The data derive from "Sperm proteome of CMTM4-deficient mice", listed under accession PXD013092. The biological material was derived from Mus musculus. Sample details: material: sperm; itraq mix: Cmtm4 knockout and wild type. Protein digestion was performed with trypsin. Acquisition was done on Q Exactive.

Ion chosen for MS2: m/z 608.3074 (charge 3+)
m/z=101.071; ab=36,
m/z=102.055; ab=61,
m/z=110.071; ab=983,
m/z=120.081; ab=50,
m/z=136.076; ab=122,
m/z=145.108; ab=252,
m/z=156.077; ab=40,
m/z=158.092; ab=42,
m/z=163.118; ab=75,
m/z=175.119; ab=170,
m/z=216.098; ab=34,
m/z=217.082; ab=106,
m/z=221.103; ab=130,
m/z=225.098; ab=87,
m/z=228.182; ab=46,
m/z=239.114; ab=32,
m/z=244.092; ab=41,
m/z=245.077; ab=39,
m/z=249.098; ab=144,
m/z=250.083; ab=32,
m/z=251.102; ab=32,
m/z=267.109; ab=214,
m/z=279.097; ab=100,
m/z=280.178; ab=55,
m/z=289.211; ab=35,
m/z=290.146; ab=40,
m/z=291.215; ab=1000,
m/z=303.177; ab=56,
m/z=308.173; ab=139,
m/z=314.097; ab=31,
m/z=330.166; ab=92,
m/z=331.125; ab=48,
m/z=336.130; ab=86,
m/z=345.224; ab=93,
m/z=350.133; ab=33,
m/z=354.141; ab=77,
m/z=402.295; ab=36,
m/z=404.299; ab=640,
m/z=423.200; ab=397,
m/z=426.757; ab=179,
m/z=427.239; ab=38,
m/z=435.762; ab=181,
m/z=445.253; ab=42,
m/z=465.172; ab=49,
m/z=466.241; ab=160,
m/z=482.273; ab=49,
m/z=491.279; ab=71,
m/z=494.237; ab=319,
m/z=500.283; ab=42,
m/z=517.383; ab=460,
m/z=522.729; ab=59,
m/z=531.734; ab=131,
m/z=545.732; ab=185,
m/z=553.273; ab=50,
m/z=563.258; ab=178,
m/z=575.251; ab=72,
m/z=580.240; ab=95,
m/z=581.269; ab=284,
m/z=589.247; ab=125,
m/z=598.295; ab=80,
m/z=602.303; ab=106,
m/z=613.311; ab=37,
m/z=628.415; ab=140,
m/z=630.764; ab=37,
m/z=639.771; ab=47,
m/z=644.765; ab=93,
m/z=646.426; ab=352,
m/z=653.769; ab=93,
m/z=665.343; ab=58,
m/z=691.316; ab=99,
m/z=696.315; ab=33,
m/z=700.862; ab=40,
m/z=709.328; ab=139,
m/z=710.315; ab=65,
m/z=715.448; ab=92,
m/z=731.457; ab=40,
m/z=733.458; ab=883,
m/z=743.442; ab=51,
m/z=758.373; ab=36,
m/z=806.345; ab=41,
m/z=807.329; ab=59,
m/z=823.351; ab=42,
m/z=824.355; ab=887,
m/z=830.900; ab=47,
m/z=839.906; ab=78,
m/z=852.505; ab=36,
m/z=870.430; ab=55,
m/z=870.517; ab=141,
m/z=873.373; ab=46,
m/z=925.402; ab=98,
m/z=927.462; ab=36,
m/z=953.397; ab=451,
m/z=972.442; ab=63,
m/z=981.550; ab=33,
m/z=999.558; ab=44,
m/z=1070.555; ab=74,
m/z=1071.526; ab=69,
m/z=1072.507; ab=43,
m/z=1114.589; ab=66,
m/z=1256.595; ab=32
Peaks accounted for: Imm-Q 101.071, Imm-E 102.055, Imm-H 110.071, Imm-Y 136.076, intact tag 145.108, internal SQ 216.098, internal SE 217.082, internal HS 225.098, internal EH-28 239.114, internal QD 244.092, internal DE 245.077, internal EH-18 249.098, internal EH 267.109, a1 280.178, y1 291.215, b1 308.173, internal SEL 330.166, internal SQD 331.125, internal EHS-18 336.130, internal EHS 354.141, y2 404.299, b2 423.200, y6-18^2 426.757, y6^2 435.762, a3 466.241, y7-18^2 491.279, b3 494.237, y7^2 500.283, y3 517.383, b8^2 545.732, a4 553.273, b4-18 563.258, b9-18^2 580.240, b4 581.269, b9^2 589.247, parent-18^3 602.303, y9-17^2 613.311, y4-18 628.415, b10-18^2 644.765, y4 646.426, b10^2 653.769, y10^2 665.343, b5-18 691.316, y11^2 700.862, b5 709.328, b11^2 710.315, y5-18 715.448, y5 733.458, y12^2 758.373, b6-18 806.345, b6-17 807.329, b6 824.355, y6-18 852.505, y6 870.517, a7 925.402, b7 953.397, y7-18 981.550, y7 999.558, y8 1114.589
Best candidate: (itraq4)-YDASQDEHSELLK(itraq4), 99%
Calculated monoisotopic mass: 1821.8988 Da
Matched intensity: 83%
Protein: Coiled-coil domain-containing protein 136 (Ccdc136, Q3TVA9)
Location: 376-388
Organism: Mus musculus
Precursor neutral mass: 1821.900 Da
Order not shown by the fragments: none